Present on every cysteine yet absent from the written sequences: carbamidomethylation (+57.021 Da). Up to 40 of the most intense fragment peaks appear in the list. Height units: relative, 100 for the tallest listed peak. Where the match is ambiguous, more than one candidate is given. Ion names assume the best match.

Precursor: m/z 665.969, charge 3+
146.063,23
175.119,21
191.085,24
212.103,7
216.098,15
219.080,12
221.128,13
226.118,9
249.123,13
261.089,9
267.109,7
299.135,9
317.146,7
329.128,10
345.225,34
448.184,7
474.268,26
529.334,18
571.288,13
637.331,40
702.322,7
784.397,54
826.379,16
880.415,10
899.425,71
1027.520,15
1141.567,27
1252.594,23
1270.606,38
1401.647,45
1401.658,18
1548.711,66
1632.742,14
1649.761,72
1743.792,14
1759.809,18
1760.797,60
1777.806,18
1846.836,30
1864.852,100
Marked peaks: 175.119 -> y1, 345.225 -> y3, 474.268 -> y4, 637.331 -> y5, 784.397 -> y6, 899.425 -> y7, 1027.520 -> y8, 1141.567 -> y9, 571.288 -> y9^2, 1270.606 -> y10, 1401.647 -> y11, 1548.711 -> y12, 1649.761 -> y13, 1864.852 -> y15, 219.080 -> b2, 448.184 -> b4, 1252.594 -> y10-H2O, 1632.742 -> y13-NH3, 1759.809 -> y14-H2O, 1760.797 -> y14-NH3, 880.415 -> y14-H2O^2, 1846.836 -> y15-H2O, 329.128 -> b3-H2O, 191.085 -> a2, 216.098 -> internal-SQ, 221.128 -> internal-TF-CO, 249.123 -> internal-TF, 261.089 -> internal-ME, 299.135 -> internal-SQT-H2O, 317.146 -> internal-SQT
Shortlist:
  MSQTFMENKDFYEGIR, 99%
Mods: none
Chemical formula: C87H130N22O28S2
Theoretical neutral mass: 1994.8866 Da
Intensity explained: 87%
Cleavages seen: 14 of 15
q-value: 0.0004
Organism: Nematostella vectensis
Residues the ladder does not order: G14-I15

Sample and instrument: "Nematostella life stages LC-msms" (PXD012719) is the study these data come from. Sample origin: Nematostella vectensis. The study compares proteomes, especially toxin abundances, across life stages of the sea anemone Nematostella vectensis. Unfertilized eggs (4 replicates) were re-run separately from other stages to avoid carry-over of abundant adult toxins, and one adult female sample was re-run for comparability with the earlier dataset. Proteolytic enzyme: trypsin. Data were collected on Q Exactive. Multiply charged fragments may be listed at their singly charged m/z, since the data were charge-deconvoluted.